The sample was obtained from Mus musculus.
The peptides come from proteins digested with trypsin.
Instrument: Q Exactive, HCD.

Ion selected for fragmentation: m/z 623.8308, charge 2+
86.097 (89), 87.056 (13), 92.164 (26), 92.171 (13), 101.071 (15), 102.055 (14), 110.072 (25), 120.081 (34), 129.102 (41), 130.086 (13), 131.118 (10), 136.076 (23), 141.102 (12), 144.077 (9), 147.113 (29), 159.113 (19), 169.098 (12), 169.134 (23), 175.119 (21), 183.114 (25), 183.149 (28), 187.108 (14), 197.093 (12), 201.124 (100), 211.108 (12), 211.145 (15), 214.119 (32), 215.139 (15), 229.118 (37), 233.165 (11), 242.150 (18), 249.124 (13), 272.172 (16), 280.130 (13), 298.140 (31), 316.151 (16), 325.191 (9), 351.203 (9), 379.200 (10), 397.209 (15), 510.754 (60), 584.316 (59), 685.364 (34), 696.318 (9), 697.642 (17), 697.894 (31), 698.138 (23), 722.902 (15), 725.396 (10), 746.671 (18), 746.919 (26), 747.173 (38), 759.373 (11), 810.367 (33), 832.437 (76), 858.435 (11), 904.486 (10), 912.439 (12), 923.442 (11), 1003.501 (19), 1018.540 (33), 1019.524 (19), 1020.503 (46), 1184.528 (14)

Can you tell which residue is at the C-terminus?
R = arginine.

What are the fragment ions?
y1+ +R at 175.12 | y2+ +P at 272.17 | y5+ +PSQ at 584.32 | y6+ +T at 685.36 | y7+ +F at 832.44 | y9+ +SV at 1018.54 | b2+ +EV at 229.12 | b3+ +S at 316.15 | b2-H2O+ at 211.11 | b3-H2O+ at 298.14 | b4-H2O+ at 397.21 | a1+ at 102.06 | a2+ at 201.12 | Imm-Q at 101.07 | Imm-F at 120.08

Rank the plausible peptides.
EVSVFTPSQPR
Confidence in the match: very high
Other candidates: n/a

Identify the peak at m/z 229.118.
The signal at m/z 229.118 corresponds to b2+, namely the first 2 residues (EV), charge 1+.

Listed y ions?
y1, y2, y5, y6, y7 and y9.

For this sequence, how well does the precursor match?
Calculated m/z: 623.8250; error: +9.4 ppm.

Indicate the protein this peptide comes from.
Membrane-associated phosphatidylinositol transfer protein 2 (Pitpnm2, Q6ZPQ6), residues 962 to 972.